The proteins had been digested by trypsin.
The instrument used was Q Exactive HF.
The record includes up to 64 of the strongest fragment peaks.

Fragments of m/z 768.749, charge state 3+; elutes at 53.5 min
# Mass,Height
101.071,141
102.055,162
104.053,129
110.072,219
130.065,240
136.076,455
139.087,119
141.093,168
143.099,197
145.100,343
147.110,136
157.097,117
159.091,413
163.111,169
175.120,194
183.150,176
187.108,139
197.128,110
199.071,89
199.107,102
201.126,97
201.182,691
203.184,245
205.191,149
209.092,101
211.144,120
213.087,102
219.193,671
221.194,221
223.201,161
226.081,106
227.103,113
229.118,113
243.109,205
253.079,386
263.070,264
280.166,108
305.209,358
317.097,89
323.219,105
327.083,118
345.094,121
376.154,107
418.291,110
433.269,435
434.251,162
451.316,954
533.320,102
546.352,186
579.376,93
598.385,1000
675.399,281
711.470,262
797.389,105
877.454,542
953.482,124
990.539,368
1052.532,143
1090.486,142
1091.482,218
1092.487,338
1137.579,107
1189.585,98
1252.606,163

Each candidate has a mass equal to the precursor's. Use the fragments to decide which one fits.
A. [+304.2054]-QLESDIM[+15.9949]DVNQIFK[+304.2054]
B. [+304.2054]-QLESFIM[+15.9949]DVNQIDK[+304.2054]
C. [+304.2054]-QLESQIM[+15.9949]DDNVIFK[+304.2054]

(A)

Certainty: almost certain
Annotated peaks: imm Q at 101.071, imm E at 102.055, imm M at 104.053, internal DIM[+15.9949] at 376.154, b_1+ at 433.269, y_1+ at 451.316, b_2+ at 546.352, y_2+ at 598.385, b_3+ at 675.399, y_3+ at 711.470, b_5+ at 877.454, b_6+ at 990.539, b_7+ at 1137.579, b_8+ at 1252.606